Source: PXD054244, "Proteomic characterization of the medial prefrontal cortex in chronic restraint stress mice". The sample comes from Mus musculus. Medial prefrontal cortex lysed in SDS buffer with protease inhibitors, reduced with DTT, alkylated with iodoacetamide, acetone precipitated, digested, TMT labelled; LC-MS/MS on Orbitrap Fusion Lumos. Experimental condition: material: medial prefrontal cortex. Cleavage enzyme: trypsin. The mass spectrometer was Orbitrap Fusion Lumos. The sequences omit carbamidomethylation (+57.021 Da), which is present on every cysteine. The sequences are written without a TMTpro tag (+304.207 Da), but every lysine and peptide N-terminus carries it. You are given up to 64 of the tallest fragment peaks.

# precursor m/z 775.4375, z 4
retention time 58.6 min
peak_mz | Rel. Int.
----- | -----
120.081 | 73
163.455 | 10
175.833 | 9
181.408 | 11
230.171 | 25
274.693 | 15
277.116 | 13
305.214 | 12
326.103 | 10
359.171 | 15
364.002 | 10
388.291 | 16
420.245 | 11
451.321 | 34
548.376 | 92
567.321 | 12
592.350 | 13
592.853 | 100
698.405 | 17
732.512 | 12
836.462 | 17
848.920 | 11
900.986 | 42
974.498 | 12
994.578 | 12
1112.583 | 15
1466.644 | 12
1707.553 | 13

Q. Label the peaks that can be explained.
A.
  120.081 immonium F
  274.693 y2^2
  420.245 b1
  451.321 y1
  548.376 y2
  567.321 b2
  592.853 b5^2
  698.405 b7^2
  836.462 b9^2
  900.986 b10^2
  974.498 b11^2
  1112.583 b13^2

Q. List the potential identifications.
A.
* DFQGKPNFEEFFEILTPK (0.99)

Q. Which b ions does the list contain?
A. b1, b2, b5, b7, b9, b10, b11 and b13.

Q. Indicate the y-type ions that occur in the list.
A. y1 and y2.